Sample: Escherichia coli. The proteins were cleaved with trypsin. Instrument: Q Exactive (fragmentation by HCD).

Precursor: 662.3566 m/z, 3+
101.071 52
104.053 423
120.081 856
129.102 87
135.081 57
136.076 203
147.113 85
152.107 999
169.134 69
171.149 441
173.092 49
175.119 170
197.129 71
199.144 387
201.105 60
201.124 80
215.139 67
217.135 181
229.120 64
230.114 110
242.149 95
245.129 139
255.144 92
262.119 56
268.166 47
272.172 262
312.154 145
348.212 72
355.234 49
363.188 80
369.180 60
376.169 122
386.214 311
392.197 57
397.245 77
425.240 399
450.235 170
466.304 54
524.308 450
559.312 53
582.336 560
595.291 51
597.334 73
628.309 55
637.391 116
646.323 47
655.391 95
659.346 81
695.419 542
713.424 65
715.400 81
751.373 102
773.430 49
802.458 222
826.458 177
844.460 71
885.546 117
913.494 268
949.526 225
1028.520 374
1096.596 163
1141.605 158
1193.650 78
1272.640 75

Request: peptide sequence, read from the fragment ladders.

Precursor m/z = 662.3566, charge = 3+, neutral mass = 1984.048 Da.

y fragments, read from the C-terminus, starting with one water and one proton (19.018):
y1 175.119: +156.101 = R
y2 272.172: +97.053 = P
y3 386.214: +114.042 = N
y? 582.336: +196.122 = a mass that would fit P + V
y? 695.419: +113.083 = L/I
y? 826.458: +131.039 = M
y? 913.494: +87.036 = S
y? 1028.520: +115.026 = D
y? 1141.605: +113.085 = L/I
y? 1272.640: +131.035 = M
Last y ion to whole peptide (MH+): 712.42 = an unresolved gap

Reading the b ions from the N-terminus, with a proton (1.007) as the start:
b2 199.144: +198.137 = a mass that would fit V + V
b? 713.424: +514.280 = an unresolved gap
b? 844.460: +131.036 = M

Reading, N- to C-terminus: <198.137><514.280>MLDSML<196.122>NPR (unresolved stretches are given as masses). Any L could be I.

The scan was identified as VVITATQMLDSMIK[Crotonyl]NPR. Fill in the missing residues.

VV accounts for the 198.137 gap (calc. 198.137).
ITATQ accounts for the 514.280 gap (calc. 514.275).
K[Crotonyl] accounts for the 196.122 gap (calc. 196.121).
Its calculated mass is 1984.049 Da, and the precursor gives 1984.048.

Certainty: strong, 90%
Marked peaks:
* 101.071 = imm Q
* 104.053 = imm M
* 171.149 = a2+
* 173.092 = TA internal
* 175.119 = y1+
* 197.129 = IT-H2O internal
* 199.144 = b2+
* 201.124 = LD-CO internal
* 215.139 = IT internal
* 229.120 = LD internal
* 230.114 = TQ internal
* 255.144 = y2-NH3+
* 272.172 = y2+
* 348.212 = y5++
* 386.214 = y3+
* 466.304 = b5-H2O+
* 582.336 = y4+
* 628.309 = y10-NH3++
* 695.419 = y5+
* 713.424 = b7+
* 751.373 = y12++
* 826.458 = y6+
* 844.460 = b8+
* 913.494 = y7+
* 1028.520 = y8+
* 1141.605 = y9+
* 1272.640 = y10+